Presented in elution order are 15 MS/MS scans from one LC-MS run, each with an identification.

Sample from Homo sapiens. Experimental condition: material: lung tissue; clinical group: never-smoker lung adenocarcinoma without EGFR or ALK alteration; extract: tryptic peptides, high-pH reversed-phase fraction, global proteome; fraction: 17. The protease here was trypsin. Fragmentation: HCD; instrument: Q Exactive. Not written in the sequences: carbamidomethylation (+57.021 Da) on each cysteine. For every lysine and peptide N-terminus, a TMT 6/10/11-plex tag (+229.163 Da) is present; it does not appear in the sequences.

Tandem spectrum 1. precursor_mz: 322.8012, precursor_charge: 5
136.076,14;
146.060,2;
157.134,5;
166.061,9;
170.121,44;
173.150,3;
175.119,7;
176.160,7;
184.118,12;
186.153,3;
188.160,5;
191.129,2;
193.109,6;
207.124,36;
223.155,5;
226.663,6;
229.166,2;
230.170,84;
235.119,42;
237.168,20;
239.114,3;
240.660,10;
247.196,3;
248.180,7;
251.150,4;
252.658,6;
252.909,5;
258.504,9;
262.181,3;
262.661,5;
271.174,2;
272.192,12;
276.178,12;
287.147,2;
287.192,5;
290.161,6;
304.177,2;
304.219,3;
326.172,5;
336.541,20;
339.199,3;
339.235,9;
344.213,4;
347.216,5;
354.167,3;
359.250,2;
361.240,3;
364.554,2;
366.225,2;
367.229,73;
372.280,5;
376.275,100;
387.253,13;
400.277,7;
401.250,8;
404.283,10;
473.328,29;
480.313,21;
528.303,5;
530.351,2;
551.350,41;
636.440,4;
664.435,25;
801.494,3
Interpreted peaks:
mz,ion
184.118,b_1 2+
207.124,int HP-CO
223.155,int LH-CO
230.170,intact tag
235.119,int HP
237.168,y_2 2+
239.114,int HT
240.660,b_2 2+
251.150,int LH
276.178,b_3 2+
339.235,a_1
347.216,y_4-H2O 2+
359.250,y_1-NH3
367.229,b_1
376.275,y_1
401.250,b_5 2+
473.328,y_2
480.313,b_2
551.350,b_3
636.440,a_4
664.435,b_4
801.494,b_5
Suggested sequence: HLALHPHTPK selected as M+1
P(correct): 99%
Lower-ranked matches: none
Calculated monoisotopic mass: 1607.9666 Da

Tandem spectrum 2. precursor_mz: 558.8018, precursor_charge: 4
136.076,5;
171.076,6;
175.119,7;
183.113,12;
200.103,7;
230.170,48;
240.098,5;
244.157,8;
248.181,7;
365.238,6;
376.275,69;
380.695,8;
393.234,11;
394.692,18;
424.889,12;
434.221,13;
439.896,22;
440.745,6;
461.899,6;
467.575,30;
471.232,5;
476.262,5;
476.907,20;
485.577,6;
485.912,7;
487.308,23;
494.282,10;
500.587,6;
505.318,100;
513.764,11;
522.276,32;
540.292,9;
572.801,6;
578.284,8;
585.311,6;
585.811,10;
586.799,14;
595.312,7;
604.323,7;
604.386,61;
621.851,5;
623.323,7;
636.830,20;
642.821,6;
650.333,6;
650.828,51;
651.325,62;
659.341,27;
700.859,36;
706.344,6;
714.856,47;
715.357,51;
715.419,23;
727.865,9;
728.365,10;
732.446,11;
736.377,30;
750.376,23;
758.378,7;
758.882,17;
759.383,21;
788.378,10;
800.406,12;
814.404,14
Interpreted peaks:
mz,ion
136.076,imm Y
200.103,int QA
230.170,intact tag
244.157,y_2-H2O 2+
365.238,a_1
376.275,y_1
393.234,b_1
394.692,b_4 2+
434.221,b_8 3+
476.907,b_9 3+
487.308,y_2-H2O
494.282,a_2
500.587,b_10 3+
505.318,y_2
513.764,b_6-NH3 2+
522.276,b_2
578.284,b_7-NH3 2+
586.799,b_7 2+
604.386,y_3
623.323,a_3
650.828,b_8 2+
651.325,b_3
706.344,b_9-NH3 2+
714.856,b_9 2+
715.357,b_9 2+ isotope
715.419,y_4-NH3
732.446,y_4
750.376,b_10 2+
788.378,b_4
814.404,b_11 2+
Suggested sequence: YEEHVREQQAQVEK selected as M+1
P(correct): 99%
Lower-ranked matches: none
Calculated monoisotopic mass: 2230.1748 Da

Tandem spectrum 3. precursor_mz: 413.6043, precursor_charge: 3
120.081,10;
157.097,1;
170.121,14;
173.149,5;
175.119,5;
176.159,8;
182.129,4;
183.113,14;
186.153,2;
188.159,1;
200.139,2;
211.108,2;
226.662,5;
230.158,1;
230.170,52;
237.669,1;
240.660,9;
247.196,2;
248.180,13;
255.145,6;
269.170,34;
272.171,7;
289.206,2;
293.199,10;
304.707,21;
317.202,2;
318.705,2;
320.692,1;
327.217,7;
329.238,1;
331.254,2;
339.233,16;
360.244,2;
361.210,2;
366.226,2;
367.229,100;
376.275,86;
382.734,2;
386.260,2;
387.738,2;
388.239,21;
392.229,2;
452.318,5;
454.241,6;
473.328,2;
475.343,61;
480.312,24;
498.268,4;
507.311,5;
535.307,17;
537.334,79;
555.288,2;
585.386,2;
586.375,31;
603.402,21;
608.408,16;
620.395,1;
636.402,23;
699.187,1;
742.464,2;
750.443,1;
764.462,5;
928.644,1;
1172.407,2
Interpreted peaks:
mz,ion
157.097,int GV
230.170,intact tag
240.660,b_2 2+
269.170,b_3 2+
318.705,b_4 2+
339.233,a_1
367.229,b_1
376.275,y_1
382.734,b_5 2+
452.318,a_2
475.343,y_2
480.312,b_2
537.334,b_3
586.375,y_3-NH3
603.402,y_3
608.408,a_4
636.402,b_4
742.464,y_5-NH3
764.462,b_5
Suggested sequence: HLGVQVK
P(correct): 99%
Lower-ranked matches: none
Calculated monoisotopic mass: 1237.7912 Da | Mass error: -0.1 ppm

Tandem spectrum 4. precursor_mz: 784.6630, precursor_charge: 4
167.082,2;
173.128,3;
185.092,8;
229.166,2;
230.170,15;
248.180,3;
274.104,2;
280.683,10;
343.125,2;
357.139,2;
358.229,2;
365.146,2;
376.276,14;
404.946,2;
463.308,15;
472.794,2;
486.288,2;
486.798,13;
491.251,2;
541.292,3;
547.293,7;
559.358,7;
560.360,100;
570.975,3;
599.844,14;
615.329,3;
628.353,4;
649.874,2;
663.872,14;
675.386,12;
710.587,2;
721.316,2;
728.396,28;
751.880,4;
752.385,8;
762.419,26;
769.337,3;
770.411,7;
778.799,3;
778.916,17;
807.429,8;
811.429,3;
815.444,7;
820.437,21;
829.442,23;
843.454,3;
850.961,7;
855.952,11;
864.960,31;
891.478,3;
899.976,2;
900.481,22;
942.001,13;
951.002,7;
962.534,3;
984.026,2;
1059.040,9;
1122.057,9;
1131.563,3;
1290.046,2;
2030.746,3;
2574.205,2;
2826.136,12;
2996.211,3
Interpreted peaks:
mz,ion
167.082,int PS-H2O
185.092,int PS
230.170,intact tag
274.104,int TN(deam)G
280.683,y_3 2+
358.229,b_1
376.276,y_1
463.308,y_2
486.288,b_2
486.798,b_4 2+
560.360,y_3
599.844,b_6 2+
615.329,b_3
628.353,b_7 2+
663.872,b_8 2+
675.386,y_4
728.396,b_9 2+
762.419,y_5
770.411,b_10-NH3 2+
778.916,b_10 2+
820.437,b_11-H2O 2+
829.442,b_11 2+
855.952,b_12-H2O 2+
864.960,b_12 2+
891.478,b_13-H2O 2+
900.481,b_13 2+
942.001,b_14-H2O 2+
951.002,b_14 2+
962.534,y_7
1059.040,b_16 2+
1122.057,b_18-H2O 2+
Suggested sequence: QQEKPEGAETTAATTN(deam)GSLSDPSK
P(correct): 90%
Lower-ranked matches: none
Calculated monoisotopic mass: 3134.6188 Da | Mass error: +1.3 ppm

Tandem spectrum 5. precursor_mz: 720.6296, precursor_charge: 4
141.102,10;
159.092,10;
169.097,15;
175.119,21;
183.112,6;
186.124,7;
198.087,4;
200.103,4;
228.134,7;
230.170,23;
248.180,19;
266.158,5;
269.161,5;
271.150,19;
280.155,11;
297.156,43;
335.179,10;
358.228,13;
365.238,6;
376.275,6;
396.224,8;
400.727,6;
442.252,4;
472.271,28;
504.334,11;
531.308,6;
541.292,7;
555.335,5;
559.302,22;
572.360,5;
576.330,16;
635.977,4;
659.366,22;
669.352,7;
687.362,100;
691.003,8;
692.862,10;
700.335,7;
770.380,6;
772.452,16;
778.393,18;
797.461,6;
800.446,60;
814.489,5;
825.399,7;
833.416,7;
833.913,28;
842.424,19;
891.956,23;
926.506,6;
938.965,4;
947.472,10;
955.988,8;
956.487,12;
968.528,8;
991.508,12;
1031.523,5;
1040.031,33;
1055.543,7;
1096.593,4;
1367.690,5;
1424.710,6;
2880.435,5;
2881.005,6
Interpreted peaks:
mz,ion
141.102,int PA-CO
169.097,int PA
175.119,y_1
200.103,int AQ
228.134,int QV
230.170,intact tag
297.156,int PAQ
358.228,b_1
396.224,int PAQV
442.252,y_3-NH3
472.271,b_2
531.308,a_3
541.292,b_3-H2O
555.335,y_4-NH3
559.302,b_3
572.360,y_4
659.366,a_4
669.352,b_4-H2O
687.362,b_4
692.862,y_11 2+
772.452,a_5
778.393,y_13 2+
797.461,y_6-NH3
800.446,b_5
814.489,y_6
833.416,y_14-H2O 2+
833.913,y_14-NH3 2+
842.424,y_14 2+
891.956,y_15 2+
926.506,y_7-NH3
947.472,y_16-NH3 2+
955.988,y_16 2+
956.487,y_16 2+ isotope
968.528,b_7
991.508,y_17 2+
1031.523,y_18-NH3 2+
1040.031,y_18 2+
1055.543,y_8-NH3
1096.593,b_8
1367.690,y_11-NH3
1424.710,y_12-NH3
Suggested sequence: QNSQLPAQVQNGPSQEELEIQRR selected as M+1
P(correct): 99%
Lower-ranked matches: none
Calculated monoisotopic mass: 2877.4896 Da

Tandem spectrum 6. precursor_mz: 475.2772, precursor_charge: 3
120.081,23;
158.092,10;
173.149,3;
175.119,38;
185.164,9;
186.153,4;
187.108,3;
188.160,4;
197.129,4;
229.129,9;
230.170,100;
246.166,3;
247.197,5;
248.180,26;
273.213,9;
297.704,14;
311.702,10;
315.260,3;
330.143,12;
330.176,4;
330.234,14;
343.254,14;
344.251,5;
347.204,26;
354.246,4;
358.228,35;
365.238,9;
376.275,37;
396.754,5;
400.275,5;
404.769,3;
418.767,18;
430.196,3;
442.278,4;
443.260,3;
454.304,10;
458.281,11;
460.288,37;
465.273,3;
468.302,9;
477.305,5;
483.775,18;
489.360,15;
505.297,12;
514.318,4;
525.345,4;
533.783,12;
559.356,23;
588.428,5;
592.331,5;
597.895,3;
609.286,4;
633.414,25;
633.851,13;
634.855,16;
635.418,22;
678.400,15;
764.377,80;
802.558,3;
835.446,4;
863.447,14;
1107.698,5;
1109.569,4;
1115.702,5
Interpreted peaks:
mz,ion
120.081,imm F
158.092,y_1-NH3
175.119,y_1
229.129,y_2-NH3
230.170,intact tag
330.176,y_3-NH3
330.234,a_1
347.204,y_3
358.228,b_1
442.278,y_4-H2O
443.260,y_4-NH3
460.288,y_4
477.305,a_2
505.297,b_2
559.356,y_5
592.331,b_3
764.377,b_5
835.446,a_6
863.447,b_6
Suggested sequence: QFSGDVVLTAR selected as M+2
P(correct): 90%
Lower-ranked matches: none
Calculated monoisotopic mass: 1420.7877 Da

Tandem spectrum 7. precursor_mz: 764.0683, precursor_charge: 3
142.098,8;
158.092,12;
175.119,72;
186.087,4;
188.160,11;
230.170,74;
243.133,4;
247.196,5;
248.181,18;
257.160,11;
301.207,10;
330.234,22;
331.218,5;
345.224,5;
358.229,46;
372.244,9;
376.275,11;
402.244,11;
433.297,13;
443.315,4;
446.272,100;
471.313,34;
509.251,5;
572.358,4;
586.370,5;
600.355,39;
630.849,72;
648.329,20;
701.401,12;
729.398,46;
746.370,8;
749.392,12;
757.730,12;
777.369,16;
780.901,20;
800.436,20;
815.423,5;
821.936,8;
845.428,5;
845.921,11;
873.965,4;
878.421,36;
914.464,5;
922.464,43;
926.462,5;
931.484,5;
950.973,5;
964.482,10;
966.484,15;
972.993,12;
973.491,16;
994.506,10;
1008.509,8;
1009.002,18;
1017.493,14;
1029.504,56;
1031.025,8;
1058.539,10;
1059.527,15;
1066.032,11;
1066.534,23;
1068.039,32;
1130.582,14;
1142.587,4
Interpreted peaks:
mz,ion
158.092,y_1-NH3
175.119,y_1
186.087,int AN
230.170,intact tag
243.133,int LE
257.160,y_2-NH3
330.234,a_1
345.224,y_3
358.229,b_1
443.315,a_2
446.272,y_4
471.313,b_2
509.251,y_9-NH3 2+
572.358,a_3
600.355,b_3
630.849,y_11 2+
648.329,y_6
701.401,a_4
729.398,b_4
757.730,p-H2O 3+
777.369,y_7
780.901,y_14 2+
800.436,b_5
845.428,y_15 2+
878.421,y_8
922.464,b_14 2+
964.482,b_15-NH3 2+
966.484,y_17 2+
972.993,b_15 2+
973.491,b_15 2+ isotope
1008.509,b_16 2+
1009.002,b_16 2+ isotope
1017.493,y_9-NH3
1029.504,b_7
1130.582,y_10-NH3
1142.587,b_8
Suggested sequence: QLEEANDLLRTESDTAVR selected as M+1
P(correct): 99%
Lower-ranked matches: none
Calculated monoisotopic mass: 2288.1811 Da

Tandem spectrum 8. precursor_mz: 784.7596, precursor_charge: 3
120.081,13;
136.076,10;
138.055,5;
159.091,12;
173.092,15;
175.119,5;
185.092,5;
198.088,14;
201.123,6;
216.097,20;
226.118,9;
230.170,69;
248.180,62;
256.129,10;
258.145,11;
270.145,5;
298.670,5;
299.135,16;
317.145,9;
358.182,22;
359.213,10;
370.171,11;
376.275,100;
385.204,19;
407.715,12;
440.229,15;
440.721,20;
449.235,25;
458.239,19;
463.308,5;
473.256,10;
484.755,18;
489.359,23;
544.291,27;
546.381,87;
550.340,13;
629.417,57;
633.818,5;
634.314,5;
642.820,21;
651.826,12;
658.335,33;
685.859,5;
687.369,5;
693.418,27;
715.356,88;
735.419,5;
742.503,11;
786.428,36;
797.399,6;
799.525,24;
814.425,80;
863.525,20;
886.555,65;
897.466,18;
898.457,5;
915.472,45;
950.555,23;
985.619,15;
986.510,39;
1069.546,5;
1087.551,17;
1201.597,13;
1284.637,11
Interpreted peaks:
mz,ion
173.092,int TA
198.088,int TN-H2O
201.123,int VT
216.097,int TN
230.170,intact tag
258.145,int GVT
299.135,int TNT-H2O
317.145,int TNT
359.213,b_1
376.275,y_1
473.256,b_3
489.359,y_2
544.291,b_4
546.381,y_3
629.417,y_4-CH4SO
658.335,b_5
693.418,y_4
715.356,b_6
742.503,y_5-CH4SO
786.428,a_7
797.399,b_7-NH3
799.525,y_6-CH4SO
814.425,b_7
863.525,y_6
886.555,y_7-CH4SO
897.466,b_8-H2O
915.472,b_8
950.555,y_7
985.619,y_8-CH4SO
986.510,b_9
1069.546,b_10-H2O
1087.551,b_10
1201.597,b_11
1284.637,b_12-H2O
Suggested sequence: EGGANGVTATNTVSGLM(ox)GLK selected as M+1
P(correct): 99%
Lower-ranked matches: none
Calculated monoisotopic mass: 2350.2568 Da

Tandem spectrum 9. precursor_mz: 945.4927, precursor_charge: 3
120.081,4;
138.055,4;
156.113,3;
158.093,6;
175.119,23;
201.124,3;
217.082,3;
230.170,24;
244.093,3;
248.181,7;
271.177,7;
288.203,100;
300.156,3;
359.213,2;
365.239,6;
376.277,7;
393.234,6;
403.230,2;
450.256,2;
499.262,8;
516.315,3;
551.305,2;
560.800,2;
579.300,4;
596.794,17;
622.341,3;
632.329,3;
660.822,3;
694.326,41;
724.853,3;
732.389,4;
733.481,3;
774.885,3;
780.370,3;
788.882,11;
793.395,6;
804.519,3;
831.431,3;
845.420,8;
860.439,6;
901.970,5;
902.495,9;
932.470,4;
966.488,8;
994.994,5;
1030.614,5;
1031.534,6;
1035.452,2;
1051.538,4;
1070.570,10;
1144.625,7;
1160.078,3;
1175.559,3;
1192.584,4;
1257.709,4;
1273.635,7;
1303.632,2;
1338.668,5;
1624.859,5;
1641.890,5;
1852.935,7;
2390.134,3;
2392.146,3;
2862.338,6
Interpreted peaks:
mz,ion
158.093,y_1-NH3
175.119,y_1
201.124,int IS
217.082,int SE
230.170,intact tag
244.093,int QD
271.177,y_2-NH3
288.203,y_2
300.156,int LEG
365.239,a_1
393.234,b_1
403.230,y_3
450.256,b_2
499.262,int DVRQ
516.315,y_4
551.305,a_3
579.300,b_3
596.794,b_8 2+
660.822,b_9 2+
694.326,b_4
724.853,b_10 2+
732.389,y_6
780.370,b_11-NH3 2+
788.882,b_11 2+
793.395,b_5
845.420,b_12 2+
901.970,b_13 2+
902.495,y_8
932.470,b_6-NH3
966.488,b_14 2+
994.994,b_15 2+
1031.534,y_9
1051.538,b_16 2+
1070.570,y_18 2+
1144.625,y_10
1175.559,b_8-NH3
1192.584,b_8
1257.709,y_11
1273.635,b_20 2+
1624.859,y_14-NH3
1641.890,y_14
Suggested sequence: YGEDVRQDQQQLLEGISELDIR selected as M+1
P(correct): 99%
Lower-ranked matches: none
Calculated monoisotopic mass: 2832.4457 Da

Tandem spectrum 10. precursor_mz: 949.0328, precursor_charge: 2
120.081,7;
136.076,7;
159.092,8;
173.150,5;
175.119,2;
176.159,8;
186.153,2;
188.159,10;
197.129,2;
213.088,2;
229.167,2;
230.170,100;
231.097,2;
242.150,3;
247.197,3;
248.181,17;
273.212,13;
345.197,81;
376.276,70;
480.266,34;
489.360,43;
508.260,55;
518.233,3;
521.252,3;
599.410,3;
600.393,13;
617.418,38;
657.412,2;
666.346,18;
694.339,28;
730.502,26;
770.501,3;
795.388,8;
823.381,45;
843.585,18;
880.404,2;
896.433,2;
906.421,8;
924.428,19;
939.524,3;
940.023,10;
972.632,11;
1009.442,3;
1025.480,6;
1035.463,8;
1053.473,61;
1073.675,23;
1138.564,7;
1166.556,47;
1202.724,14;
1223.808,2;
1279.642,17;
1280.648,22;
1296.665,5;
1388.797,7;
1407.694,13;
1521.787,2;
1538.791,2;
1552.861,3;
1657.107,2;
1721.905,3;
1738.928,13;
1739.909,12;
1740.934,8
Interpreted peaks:
mz,ion
136.076,imm Y
159.092,imm W
213.088,int ET-H2O
230.170,intact tag
231.097,int ET
242.150,int LQ
345.197,b_1
376.276,y_1
480.266,a_2
489.360,y_2
508.260,b_2
599.410,y_3-H2O
600.393,y_3-NH3
617.418,y_3
666.346,a_3
694.339,b_3
730.502,y_4
795.388,a_4
823.381,b_4
843.585,y_5
896.433,a_5
906.421,b_5-H2O
924.428,b_5
939.524,p-H2O 2+
940.023,p-NH3 2+
972.632,y_6
1025.480,a_6
1035.463,b_6-H2O
1053.473,b_6
1073.675,y_7
1138.564,a_7
1166.556,b_7
1202.724,y_8
1279.642,b_8
1280.648,b_8 isotope
1388.797,y_9
1407.694,b_9
Suggested sequence: DYWETELLQLK selected as M+1
P(correct): 99%
Lower-ranked matches: none
Calculated monoisotopic mass: 1895.0446 Da

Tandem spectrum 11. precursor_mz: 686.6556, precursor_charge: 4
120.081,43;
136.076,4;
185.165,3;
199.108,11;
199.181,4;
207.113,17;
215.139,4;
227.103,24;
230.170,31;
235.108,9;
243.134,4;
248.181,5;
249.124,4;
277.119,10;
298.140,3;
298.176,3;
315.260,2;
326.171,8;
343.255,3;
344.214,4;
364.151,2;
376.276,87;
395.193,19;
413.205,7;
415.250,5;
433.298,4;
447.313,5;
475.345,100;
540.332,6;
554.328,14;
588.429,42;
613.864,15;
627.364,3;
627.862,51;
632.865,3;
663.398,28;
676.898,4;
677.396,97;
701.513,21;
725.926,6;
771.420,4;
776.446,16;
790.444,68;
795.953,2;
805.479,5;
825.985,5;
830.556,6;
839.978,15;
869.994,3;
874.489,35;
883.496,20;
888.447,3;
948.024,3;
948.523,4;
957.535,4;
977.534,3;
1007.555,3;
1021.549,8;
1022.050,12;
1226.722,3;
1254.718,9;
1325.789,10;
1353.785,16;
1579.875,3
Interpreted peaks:
mz,ion
120.081,imm F
199.108,int PE-CO
207.113,int SF-CO
215.139,int EL-CO
227.103,int PE
230.170,intact tag
235.108,int SF
243.134,int EL
249.124,int FE-CO
277.119,int FE
326.171,int VPE
344.214,b_1
364.151,int SFE
376.276,y_1
413.205,int PEVS
415.250,b_2
475.345,y_2
554.328,b_9 2+
588.429,y_3
627.862,b_10 2+
677.396,b_11 2+
701.513,y_4
725.926,b_12 2+
790.444,b_13 2+
830.556,y_5
839.978,b_14 2+
874.489,b_15-H2O 2+
883.496,b_15 2+
948.024,b_16-H2O 2+
948.523,b_16-NH3 2+
977.534,b_8-NH3
1021.549,b_17 2+
1022.050,b_17 2+ isotope
1226.722,a_10
1254.718,b_10
1325.789,a_11
1353.785,b_11
1579.875,b_13
Suggested sequence: NATGPRPALFVPEVSFELLVK selected as M+1
P(correct): 99%
Lower-ranked matches: none
Calculated monoisotopic mass: 2741.5886 Da

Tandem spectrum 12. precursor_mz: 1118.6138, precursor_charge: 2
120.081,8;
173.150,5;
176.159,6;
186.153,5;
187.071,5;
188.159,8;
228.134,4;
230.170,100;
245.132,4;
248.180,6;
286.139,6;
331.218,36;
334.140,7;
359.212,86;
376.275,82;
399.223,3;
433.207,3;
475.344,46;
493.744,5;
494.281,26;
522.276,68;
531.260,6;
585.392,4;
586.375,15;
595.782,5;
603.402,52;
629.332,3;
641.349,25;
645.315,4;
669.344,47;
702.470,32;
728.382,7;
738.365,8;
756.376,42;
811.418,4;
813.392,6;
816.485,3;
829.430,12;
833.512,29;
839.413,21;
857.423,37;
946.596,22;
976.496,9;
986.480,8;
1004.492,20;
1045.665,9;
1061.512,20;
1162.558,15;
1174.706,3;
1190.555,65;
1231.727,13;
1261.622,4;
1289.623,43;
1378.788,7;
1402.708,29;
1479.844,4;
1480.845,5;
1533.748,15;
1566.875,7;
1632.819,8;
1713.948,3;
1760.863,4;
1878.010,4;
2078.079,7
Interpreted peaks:
mz,ion
120.081,imm F
187.071,int GE
228.134,int VQ
230.170,intact tag
245.132,int LM
286.139,int GEV
331.218,a_1
334.140,int FGE
359.212,b_1
376.275,y_1
399.223,int GEVL
433.207,int FGEV
475.344,y_2
494.281,a_2
522.276,b_2
585.392,y_3-H2O
586.375,y_3-NH3
603.402,y_3
641.349,a_3
669.344,b_3
702.470,y_4
728.382,a_4
738.365,b_4-H2O
756.376,b_4
816.485,y_5-NH3
829.430,a_5
833.512,y_5
839.413,b_5-H2O
857.423,b_5
946.596,y_6
976.496,a_6
986.480,b_6-H2O
1004.492,b_6
1045.665,y_7
1061.512,b_7
1162.558,a_8
1174.706,y_8
1190.555,b_8
1231.727,y_9
1261.622,a_9
1289.623,b_9
1378.788,y_10
1402.708,b_10
1479.844,y_11
1480.845,y_11 isotope
1533.748,b_11
1566.875,y_12
1632.819,b_12
1713.948,y_13
1760.863,b_13
Suggested sequence: EYFSTFGEVLMVQVK selected as M+1
P(correct): 99%
Lower-ranked matches: none
Calculated monoisotopic mass: 2234.2063 Da

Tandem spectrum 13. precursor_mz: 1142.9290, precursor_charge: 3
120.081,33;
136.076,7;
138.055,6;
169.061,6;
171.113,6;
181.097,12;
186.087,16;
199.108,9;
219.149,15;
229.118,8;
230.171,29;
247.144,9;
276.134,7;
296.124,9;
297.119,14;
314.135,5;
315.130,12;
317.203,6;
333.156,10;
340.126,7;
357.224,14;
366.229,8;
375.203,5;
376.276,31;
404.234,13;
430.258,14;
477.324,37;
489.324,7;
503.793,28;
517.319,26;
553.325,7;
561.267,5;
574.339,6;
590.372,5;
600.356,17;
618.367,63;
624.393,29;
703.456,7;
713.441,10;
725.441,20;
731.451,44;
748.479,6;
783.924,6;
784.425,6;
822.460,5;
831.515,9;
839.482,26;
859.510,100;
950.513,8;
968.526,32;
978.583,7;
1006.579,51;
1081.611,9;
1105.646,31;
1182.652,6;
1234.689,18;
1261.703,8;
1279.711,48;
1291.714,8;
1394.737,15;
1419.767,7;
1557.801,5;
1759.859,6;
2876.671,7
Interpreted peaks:
mz,ion
120.081,imm F
136.076,imm Y
171.113,int PT-CO
181.097,int PT-H2O
186.087,int GQ
199.108,int PT
219.149,int FV-CO
229.118,int VE
230.171,intact tag
247.144,int FV
276.134,int QF
296.124,int DPT-H2O
297.119,int EGQ-H2O
314.135,int DPT
315.130,int EGQ
317.203,b_1
333.156,int GQF
375.203,int QFV
376.276,y_1
404.234,b_2
477.324,y_2
489.324,a_3
517.319,b_3
590.372,a_4
600.356,b_4-H2O
618.367,b_4
624.393,y_3
703.456,a_5
713.441,b_5-H2O
725.441,y_4
731.451,b_5
822.460,y_5-NH3
831.515,a_6
839.482,y_5
859.510,b_6
950.513,y_6-H2O
968.526,y_6
978.583,a_7
1006.579,b_7
1081.611,y_7
1105.646,b_8
1182.652,y_8
1234.689,b_9
1261.703,y_9-H2O
1279.711,y_9
1291.714,b_10
1394.737,y_10
1419.767,b_11
1557.801,y_11
1759.859,y_13
Suggested sequence: SSLTIQFVEGQFVDSYDPTIENTFTK selected as M+2
P(correct): 99%
Lower-ranked matches: none
Calculated monoisotopic mass: 3423.7492 Da

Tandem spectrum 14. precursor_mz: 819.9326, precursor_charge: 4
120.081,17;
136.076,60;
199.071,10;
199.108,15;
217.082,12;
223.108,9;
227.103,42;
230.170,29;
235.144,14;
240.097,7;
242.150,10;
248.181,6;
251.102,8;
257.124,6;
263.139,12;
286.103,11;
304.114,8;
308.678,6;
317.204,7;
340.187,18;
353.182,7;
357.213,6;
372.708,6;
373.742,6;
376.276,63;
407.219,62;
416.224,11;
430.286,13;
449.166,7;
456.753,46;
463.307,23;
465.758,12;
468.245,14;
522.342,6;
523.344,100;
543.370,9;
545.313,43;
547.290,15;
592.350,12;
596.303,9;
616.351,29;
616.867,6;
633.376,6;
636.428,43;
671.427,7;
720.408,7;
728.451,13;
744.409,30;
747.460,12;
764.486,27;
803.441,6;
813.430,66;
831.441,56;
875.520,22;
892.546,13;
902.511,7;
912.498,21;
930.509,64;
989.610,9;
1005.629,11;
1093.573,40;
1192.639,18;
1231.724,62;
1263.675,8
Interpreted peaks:
mz,ion
120.081,imm F
136.076,imm Y
199.071,int TD-H2O
199.108,int PE-CO
217.082,int TD
223.108,int SY-CO
227.103,int PE
230.170,intact tag
235.144,int VY-CO
242.150,int LQ
251.102,int SY
257.124,int QQ
263.139,int VY
286.103,int TDS-H2O
304.114,int TDS
317.204,b_1
340.187,int PEL
376.276,y_1
430.286,b_2
468.245,int PELQ
523.344,y_2
545.313,b_3
596.303,int PELQQ
616.351,b_4
636.428,y_3
744.409,b_5
747.460,y_4-NH3
764.486,y_4
803.441,a_6
813.430,b_6-H2O
831.441,b_6
875.520,y_5-NH3
892.546,y_5
902.511,a_7
912.498,b_7-H2O
930.509,b_7
1005.629,y_6
1093.573,b_8
1192.639,b_9
1231.724,y_8
1263.675,b_10
Suggested sequence: SLDAQSVYVATDSESYVPELQQLFK selected as M+1
P(correct): 99%
Lower-ranked matches: none
Calculated monoisotopic mass: 3274.7015 Da

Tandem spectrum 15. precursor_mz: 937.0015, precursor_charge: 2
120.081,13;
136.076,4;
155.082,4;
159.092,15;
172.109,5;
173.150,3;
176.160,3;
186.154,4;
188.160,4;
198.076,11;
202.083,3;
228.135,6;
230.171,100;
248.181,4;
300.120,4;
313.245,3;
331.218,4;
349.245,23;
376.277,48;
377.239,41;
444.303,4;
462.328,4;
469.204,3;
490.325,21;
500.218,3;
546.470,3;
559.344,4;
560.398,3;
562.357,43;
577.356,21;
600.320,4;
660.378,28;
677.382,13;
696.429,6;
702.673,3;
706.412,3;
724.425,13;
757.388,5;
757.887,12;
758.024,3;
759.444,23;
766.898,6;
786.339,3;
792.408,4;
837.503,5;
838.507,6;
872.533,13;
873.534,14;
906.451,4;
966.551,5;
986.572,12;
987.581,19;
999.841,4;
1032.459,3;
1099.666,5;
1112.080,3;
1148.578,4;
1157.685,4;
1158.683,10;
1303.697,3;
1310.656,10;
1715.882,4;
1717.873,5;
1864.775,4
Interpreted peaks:
mz,ion
120.081,imm F
159.092,imm W
230.171,intact tag
349.245,a_1
376.277,y_1
377.239,b_1
462.328,a_2
490.325,b_2
559.344,b_3-H2O
562.357,y_2
577.356,b_3
677.382,y_3
696.429,a_4
706.412,b_4-H2O
724.425,b_4
792.408,y_4
837.503,b_5
838.507,b_5 isotope
906.451,y_5
966.551,b_6
1148.578,y_7
1310.656,b_9
Suggested sequence: FLSFLENDDWK selected as M+1
P(correct): 99%
Lower-ranked matches: none
Calculated monoisotopic mass: 1870.9871 Da